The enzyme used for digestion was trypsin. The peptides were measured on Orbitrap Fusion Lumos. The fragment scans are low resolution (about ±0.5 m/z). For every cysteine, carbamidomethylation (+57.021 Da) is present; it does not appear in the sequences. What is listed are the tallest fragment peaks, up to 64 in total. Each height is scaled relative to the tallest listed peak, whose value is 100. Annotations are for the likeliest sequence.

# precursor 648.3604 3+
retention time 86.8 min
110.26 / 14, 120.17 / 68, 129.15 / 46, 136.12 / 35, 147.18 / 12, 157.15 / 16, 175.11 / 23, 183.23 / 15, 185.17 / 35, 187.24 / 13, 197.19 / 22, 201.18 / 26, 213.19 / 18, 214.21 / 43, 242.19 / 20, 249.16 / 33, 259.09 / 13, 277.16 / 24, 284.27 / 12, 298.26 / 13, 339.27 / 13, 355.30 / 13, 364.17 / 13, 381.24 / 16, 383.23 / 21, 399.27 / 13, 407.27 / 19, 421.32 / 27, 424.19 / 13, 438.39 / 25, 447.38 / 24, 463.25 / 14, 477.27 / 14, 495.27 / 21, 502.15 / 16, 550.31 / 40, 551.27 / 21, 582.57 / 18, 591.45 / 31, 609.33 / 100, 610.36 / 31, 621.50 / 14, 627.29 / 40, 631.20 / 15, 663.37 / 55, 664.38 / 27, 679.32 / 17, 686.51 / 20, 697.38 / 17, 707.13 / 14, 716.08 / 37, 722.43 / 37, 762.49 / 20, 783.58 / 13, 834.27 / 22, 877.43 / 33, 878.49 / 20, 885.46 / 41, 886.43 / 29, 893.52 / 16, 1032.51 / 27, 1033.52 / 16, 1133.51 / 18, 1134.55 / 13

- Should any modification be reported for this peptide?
  Negative.

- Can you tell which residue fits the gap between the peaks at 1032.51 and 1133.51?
  For a gap of 101.00, the match is threonine (T), with residue mass 101.05.

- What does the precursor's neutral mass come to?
  The neutral mass is 1942.059 Da, from (m/z − 1.00728) × 3.

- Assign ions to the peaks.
  y1 +K = 147.18, y3 +HV = 383.23, y5 +PE = 609.33, y6 +L = 722.43, y7 +Y = 885.46, y8 +F = 1032.51, y9 +T = 1133.51, y12++ +PSL = 716.08, b2 +QI = 242.19, b3 +I = 355.30, b7 = 697.38, y1-H2O = 129.15, b4-H2O = 424.19, b7-H2O = 679.32, b9-H2O = 893.52, b9-H2O++ = 447.38, a2 = 214.21, b5-H2O or y4-NH3 = 495.27, immonium F = 120.17, immonium Y = 136.12, y7 13C = 886.43, y8 13C = 1033.52, y9 13C = 1134.55

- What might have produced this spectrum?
  1. QIISAPSLTFYLPEHVK: 0.99

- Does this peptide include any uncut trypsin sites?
  No missed sites.

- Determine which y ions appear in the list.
  y1, y3, y5, y6, y7, y8, y9 and y12.

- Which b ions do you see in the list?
  b2, b3 and b7.

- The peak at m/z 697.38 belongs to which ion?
  The signal at m/z 697.38 corresponds to b7, namely the first 7 residues (QIISAPS), charge 1+.